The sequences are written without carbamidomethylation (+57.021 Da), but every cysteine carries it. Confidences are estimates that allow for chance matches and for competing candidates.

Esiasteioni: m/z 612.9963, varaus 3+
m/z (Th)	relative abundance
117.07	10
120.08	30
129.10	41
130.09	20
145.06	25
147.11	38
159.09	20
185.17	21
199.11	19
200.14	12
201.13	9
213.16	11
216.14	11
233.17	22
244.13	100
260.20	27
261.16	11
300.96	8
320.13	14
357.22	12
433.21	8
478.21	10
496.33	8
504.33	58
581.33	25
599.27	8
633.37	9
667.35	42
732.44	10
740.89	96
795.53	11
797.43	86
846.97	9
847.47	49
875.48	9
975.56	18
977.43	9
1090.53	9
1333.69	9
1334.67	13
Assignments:
147.11: y1 +K
260.20: y2 +L
504.33: y4 +PF
633.37: y5 +E
732.44: y6 +V
847.47: y7 +D
975.56: y8 +K
581.33: y9^2 +W
1333.69: y11 +GD
667.35: y11^2
740.89: y12^2 +F
797.43: y13^2 +L
846.97: y14^2 +V
875.48: y15^2 +G
145.06: b2 +SG
244.13: b3 +V
357.22: b4 +L
129.10: y1-H2O
130.09: y1-NH3
117.07: a2
216.14: a3
185.17: int(VL-CO)
213.16: int(VL)
233.17: int(LF-CO)
261.16: int(LF)
320.13: int(FGD)
433.21: int(LFGD)
120.08: F immonium
159.09: W immonium
Best hit: SGVLFGDWKDVEPFLK
Conf.: 99%
Elemental formula: C88H129N19O24; Precursor error: +11.6 ppm; Share of listed intensity explained: 88%; Bond coverage: 13 of 15; Measured neutral mass: 1835.967 Da; Stretches of unproven order: G6-D7, P13-F14

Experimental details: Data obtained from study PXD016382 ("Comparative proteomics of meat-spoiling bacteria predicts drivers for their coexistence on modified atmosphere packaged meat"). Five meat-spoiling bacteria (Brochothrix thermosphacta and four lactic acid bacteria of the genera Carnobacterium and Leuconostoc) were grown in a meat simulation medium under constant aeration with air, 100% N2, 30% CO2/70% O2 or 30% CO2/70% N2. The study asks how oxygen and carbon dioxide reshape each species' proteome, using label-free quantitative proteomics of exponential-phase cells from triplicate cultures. Experimental condition: material: bacterial cells; medium: meat simulation medium; time: exponential growth phase. Cleavage enzyme: trypsin. MS/MS on Q Exactive HF-X, fragmentation by HCD.